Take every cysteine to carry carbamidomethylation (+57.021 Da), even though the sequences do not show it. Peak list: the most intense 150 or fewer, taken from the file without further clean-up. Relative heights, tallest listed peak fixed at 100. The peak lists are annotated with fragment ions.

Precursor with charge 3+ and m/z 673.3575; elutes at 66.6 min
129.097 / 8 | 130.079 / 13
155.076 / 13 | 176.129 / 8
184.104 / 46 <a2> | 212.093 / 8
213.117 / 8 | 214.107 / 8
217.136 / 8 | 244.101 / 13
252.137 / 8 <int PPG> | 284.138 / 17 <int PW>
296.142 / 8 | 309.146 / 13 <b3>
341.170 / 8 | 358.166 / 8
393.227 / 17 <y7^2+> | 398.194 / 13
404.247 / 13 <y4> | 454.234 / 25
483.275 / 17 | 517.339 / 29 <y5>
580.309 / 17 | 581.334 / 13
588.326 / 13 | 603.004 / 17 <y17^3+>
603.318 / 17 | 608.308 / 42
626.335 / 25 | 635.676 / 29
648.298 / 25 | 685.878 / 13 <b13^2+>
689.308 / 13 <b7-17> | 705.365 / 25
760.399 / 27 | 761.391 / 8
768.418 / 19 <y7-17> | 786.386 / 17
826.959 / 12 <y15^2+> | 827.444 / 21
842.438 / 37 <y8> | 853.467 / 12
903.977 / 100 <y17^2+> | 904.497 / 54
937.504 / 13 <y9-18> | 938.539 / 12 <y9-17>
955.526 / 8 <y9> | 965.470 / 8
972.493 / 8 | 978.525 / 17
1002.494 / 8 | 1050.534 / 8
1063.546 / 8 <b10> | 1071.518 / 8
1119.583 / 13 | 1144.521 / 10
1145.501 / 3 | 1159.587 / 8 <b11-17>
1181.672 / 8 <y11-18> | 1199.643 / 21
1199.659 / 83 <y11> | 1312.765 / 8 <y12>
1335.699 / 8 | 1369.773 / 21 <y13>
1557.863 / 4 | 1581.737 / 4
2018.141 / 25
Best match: NPPGPWGLPFIGHMLTVGK
Estimated probability: 99%
Mods: none
Molecular formula: C96H144N24O22S
Share of listed intensity explained: 44%
Bonds covered: 12 of 18
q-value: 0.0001

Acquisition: Proteolysis was carried out with trypsin.